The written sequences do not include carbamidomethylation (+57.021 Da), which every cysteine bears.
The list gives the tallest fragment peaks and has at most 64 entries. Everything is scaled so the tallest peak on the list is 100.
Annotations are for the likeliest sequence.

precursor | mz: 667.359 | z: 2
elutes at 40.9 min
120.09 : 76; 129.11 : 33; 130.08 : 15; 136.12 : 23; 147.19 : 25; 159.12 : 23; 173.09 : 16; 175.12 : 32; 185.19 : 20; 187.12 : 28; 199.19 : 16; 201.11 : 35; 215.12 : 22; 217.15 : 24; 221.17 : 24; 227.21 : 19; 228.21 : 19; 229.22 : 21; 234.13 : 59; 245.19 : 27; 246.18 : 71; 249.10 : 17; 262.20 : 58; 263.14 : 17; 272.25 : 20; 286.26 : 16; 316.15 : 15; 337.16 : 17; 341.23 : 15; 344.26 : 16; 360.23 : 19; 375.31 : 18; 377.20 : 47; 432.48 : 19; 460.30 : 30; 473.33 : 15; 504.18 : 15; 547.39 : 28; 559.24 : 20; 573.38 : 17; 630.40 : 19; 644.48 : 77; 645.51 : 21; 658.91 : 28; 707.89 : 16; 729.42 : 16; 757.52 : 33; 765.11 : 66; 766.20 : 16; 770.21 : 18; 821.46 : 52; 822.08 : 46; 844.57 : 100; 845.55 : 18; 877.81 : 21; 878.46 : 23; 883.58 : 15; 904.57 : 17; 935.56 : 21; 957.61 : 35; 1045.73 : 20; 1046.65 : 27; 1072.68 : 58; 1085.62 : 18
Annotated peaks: 175.12 is y1, 272.25 is y2, 460.30 is y4, 573.38 is y5, 644.48 is y6, 757.52 is y7, 844.57 is y8, 957.61 is y9, 1072.68 is y10, 262.20 is b2, 377.20 is b3, 245.19 is b2-NH3, 360.23 is b3-NH3, 473.33 is b4-NH3, 559.24 is b5-H2O, 234.13 is a2, 120.09 is immonium F, 645.51 is y6 isotope, 845.55 is y8 isotope
Best candidate: NFDISIAISTPR
Confidence in the match: 99%
Theoretical neutral mass: 1332.7038 Da
Protein: Dihydrolipoyllysine-residue succinyltransferase component of 2-oxoglutarate dehydrogenase complex (sucB, P57389)
Protein positions: 281-292
Observed mass: 1332.703 Da
Residues whose order the peaks leave open: N1-F2, S9-T10

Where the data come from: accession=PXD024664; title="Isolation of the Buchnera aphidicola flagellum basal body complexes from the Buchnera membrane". Origin (species): Buchnera aphidicola str. APS (Acyrthosiphon pisum). Buchnera cells isolated from pea aphids, lysed (lysozyme, EDTA, Triton, DNase), pH 10, 5000g spins, 30,000g pellet in TET buffer; SDS-PAGE bands excised; C18 nanoLC-MS/MS on Orbitrap Fusion, HCD; SEQUEST/Proteome Discoverer. Experimental condition: strain: APS (symbiont of Acyrthosiphon pisum); material: Buchnera cells isolated from pea aphids; host: Acyrthosiphon pisum line LSR1, 4th instar. Cleaved with trypsin. Note that the instrument was Orbitrap Fusion. Fragments were measured at unit resolution, so match them within 0.5 m/z.